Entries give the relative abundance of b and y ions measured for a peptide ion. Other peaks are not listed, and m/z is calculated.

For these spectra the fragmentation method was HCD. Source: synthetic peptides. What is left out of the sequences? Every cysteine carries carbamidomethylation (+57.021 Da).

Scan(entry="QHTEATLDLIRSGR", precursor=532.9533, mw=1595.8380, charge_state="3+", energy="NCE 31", mzs=[175.119,266.125,351.224,465.280,515.804,551.322,615.844,666.367], intensities=[0.02,0.08,0.38,0.04,0.16,0.34,0.34,1.00], annotation=["y_1","b_2","y_6(2+)","y_8(2+)","y_9(2+)","y_10(2+)","y_11(2+)","y_12(2+)"])

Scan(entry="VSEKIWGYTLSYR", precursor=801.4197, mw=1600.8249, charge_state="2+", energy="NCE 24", mzs=[175.119,187.108,316.150,338.182,425.214,444.245,538.298,557.329,639.346,643.848,708.370,743.409,751.886,800.430,802.409,859.431,963.493,1045.510,1064.541,1158.594,1177.625,1286.689], intensities=[0.04,0.02,0.05,0.02,0.04,0.23,0.04,0.52,0.08,0.18,0.18,0.22,0.17,0.06,0.10,0.49,0.04,1.00,0.02,0.39,0.02,0.05], annotation=["y_1","b_2","b_3","y_2","y_3","b_4","y_4","b_5","y_5","y_10(2+)","y_11(2+)","b_6","y_12(2+)","b_7","y_6","y_7","b_8","y_8","b_9","y_9","b_10","y_10"])

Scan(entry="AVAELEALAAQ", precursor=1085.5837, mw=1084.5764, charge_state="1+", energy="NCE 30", mzs=[171.113,218.114,242.150,289.151,371.193,473.272,484.277,613.319,684.356,797.440,868.477], intensities=[0.12,0.09,0.08,0.06,0.15,0.06,0.42,1.00,0.47,0.44,0.11], annotation=["b_2","y_2","b_3","y_3","b_4","y_5","b_5","b_6","b_7","b_8","b_9"])

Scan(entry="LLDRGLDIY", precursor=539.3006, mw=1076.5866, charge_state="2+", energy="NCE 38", mzs=[182.081,227.175,295.165,392.222,498.303,555.325,668.409,736.399,783.436,851.426,896.520,964.510], intensities=[0.22,0.02,0.03,0.01,0.02,0.02,0.03,0.02,1.00,0.11,0.06,0.05], annotation=["y_1","b_2","y_2","b_7(2+)","b_4","b_5","b_6","y_6","b_7","y_7","b_8","y_8"])

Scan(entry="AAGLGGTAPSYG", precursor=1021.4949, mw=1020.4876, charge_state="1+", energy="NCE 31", mzs=[200.103,239.103,313.187,326.135,370.208,423.187,427.230,494.225,528.278,599.315,709.315,783.400,879.421], intensities=[0.08,0.14,0.10,0.09,0.05,1.00,0.05,0.26,0.15,0.21,0.03,0.02,0.02], annotation=["b_3","y_2","b_4","y_3","b_5","y_4","b_6","y_5","b_7","b_8","y_8","b_10","y_10"])

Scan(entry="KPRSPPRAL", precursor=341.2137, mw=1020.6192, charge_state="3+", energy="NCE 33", mzs=[132.102,203.139,398.743,410.251,447.269,456.293,553.346,640.378], intensities=[0.03,0.02,0.03,0.02,1.00,0.08,0.11,0.15], annotation=["y_1","y_2","y_7(2+)","b_7(2+)","y_8(2+)","y_4","y_5","y_6"])

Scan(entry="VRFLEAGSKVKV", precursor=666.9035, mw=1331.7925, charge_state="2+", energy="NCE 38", mzs=[118.086,246.181,256.177,345.250,403.245,473.345,494.782,516.329,544.317,608.364,617.369,645.372,716.409,773.430,860.462,988.557,1087.626], intensities=[0.02,0.70,0.10,0.08,0.03,0.02,0.03,0.06,0.48,0.11,0.23,0.27,0.16,0.28,0.52,1.00,0.29], annotation=["y_1","y_2","b_2","y_3","b_3","y_4","b_9(2+)","b_4","b_10(2+)","b_11(2+)","y_11(2+)","b_5","b_6","b_7","b_8","b_9","b_10"])

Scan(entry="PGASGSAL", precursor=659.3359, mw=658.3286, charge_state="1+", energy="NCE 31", mzs=[155.081,203.139,226.119,313.151,347.193,370.172,434.225,457.204,505.262,528.241,562.283], intensities=[0.51,0.13,0.62,0.94,0.08,0.42,0.13,0.58,0.26,1.00,0.23], annotation=["b_2","y_2","b_3","b_4","y_4","b_5","y_5","b_6","y_6","b_7","y_7"])

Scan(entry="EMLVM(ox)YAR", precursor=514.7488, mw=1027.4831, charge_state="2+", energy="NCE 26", mzs=[175.119,246.156,261.090,278.631,328.165,374.174,384.707,409.219,450.228,556.255,655.323,768.407,899.448], intensities=[0.09,0.10,0.26,0.02,0.26,0.09,0.18,0.39,0.03,1.00,0.63,0.48,0.02], annotation=["y_1","y_2","b_2","y_4(2+)","y_5(2+)","b_3","y_6(2+)","y_3","y_7(2+)","y_4","y_5","y_6","y_7"])

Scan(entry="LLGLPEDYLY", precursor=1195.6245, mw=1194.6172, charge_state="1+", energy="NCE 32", mzs=[227.175,284.197,295.165,397.281,573.255,623.376,738.403,799.351,901.467,912.435,1014.551], intensities=[0.27,0.96,0.10,0.11,0.03,0.04,0.07,1.00,0.19,0.06,0.04], annotation=["b_2","b_3","y_2","b_4","y_4","b_6","b_7","y_6","b_8","y_7","b_9"])

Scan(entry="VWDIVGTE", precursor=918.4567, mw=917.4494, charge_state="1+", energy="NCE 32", mzs=[148.060,249.108,286.155,306.130,401.182,405.198,514.266,613.334], intensities=[0.03,0.03,0.22,0.02,1.00,0.03,0.17,0.03], annotation=["y_1","y_2","b_2","y_3","b_3","y_4","b_4","b_5"])

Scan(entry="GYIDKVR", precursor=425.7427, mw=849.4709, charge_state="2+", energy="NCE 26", mzs=[175.119,221.092,274.187,315.700,334.176,397.232,402.282,449.203,517.309,630.393,676.366], intensities=[0.11,0.31,0.09,0.55,0.06,0.20,0.27,0.03,1.00,0.98,0.03], annotation=["y_1","b_2","y_2","y_5(2+)","b_3","y_6(2+)","y_3","b_4","y_4","y_5","b_6"])

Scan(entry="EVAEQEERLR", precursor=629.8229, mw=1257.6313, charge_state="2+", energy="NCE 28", mzs=[175.119,229.118,288.203,415.728,429.198,444.304,480.249,486.225,515.767,565.302,573.347,686.299,702.389,830.448,959.490,971.443,1030.528,1084.527], intensities=[0.84,0.34,0.19,0.69,0.08,0.33,0.08,0.04,0.48,1.00,0.26,0.07,0.05,0.13,0.07,0.24,0.08,0.36], annotation=["y_1","b_2","y_2","y_6(2+)","b_4","y_3","y_7(2+)","b_8(2+)","y_8(2+)","y_9(2+)","y_4","b_6","y_5","y_6","y_7","b_8","y_8","b_9"])

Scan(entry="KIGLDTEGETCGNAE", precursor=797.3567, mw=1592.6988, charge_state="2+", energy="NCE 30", mzs=[148.060,219.098,242.186,299.208,333.140,390.162,412.292,472.240,522.764,527.319,550.193,602.779,628.366,631.290,651.240,688.312,723.830,757.409,814.430,837.304,943.473,1044.521,1204.551,1261.573,1375.616], intensities=[0.41,0.87,0.14,0.05,0.11,0.09,0.21,0.03,0.13,0.36,0.20,0.06,0.18,0.07,0.12,0.22,1.00,0.43,0.19,0.04,0.73,0.60,0.30,0.16,0.17], annotation=["y_1","y_2","b_2","b_3","y_3","y_4","b_4","b_9(2+)","b_10(2+)","b_5","y_5","b_11(2+)","b_6","b_12(2+)","y_6","b_13(2+)","b_14(2+)","b_7","b_8","y_8","b_9","b_10","b_11","b_12","b_13"])